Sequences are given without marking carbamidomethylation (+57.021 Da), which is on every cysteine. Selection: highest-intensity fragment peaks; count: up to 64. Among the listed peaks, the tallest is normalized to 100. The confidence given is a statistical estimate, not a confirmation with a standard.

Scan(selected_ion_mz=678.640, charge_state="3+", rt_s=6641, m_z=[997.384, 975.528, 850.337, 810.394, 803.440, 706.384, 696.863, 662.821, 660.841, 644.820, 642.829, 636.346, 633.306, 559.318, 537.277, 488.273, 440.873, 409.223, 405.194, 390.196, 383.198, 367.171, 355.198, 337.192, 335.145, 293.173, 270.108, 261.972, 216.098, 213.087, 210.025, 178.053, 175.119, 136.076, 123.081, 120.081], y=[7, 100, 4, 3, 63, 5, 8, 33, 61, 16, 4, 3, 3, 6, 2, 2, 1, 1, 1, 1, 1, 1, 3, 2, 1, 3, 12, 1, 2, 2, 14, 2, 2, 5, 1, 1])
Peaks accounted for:
120.081: immonium F
136.076: immonium Y
175.119: y1
559.318: y5
706.384: y6
803.440: y7
850.337: b7
997.384: b8
Top candidate: FEDHFSSM[+15.9949]YAPFAEAIR
Certainty: strong
Mods: oxidation on M8 | Calculated monoisotopic mass: 2032.8989 Da | Explained intensity: 25% | From protein: Oxidoreductase (CHLRE_12g559350v5, A0A2K3D5K8) | Order not fixed by the main ion series: F1-S7, Y9-A10, A13-I16

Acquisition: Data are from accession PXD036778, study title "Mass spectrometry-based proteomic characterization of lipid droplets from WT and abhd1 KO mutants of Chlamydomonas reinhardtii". The sample was obtained from Chlamydomonas reinhardtii. Sample details: material: isolated lipid droplets; treatment: nitrogen starvation; genotype: abhd1-1 knockout. Protein cleavage by trypsin. Instrument = Q Exactive HF.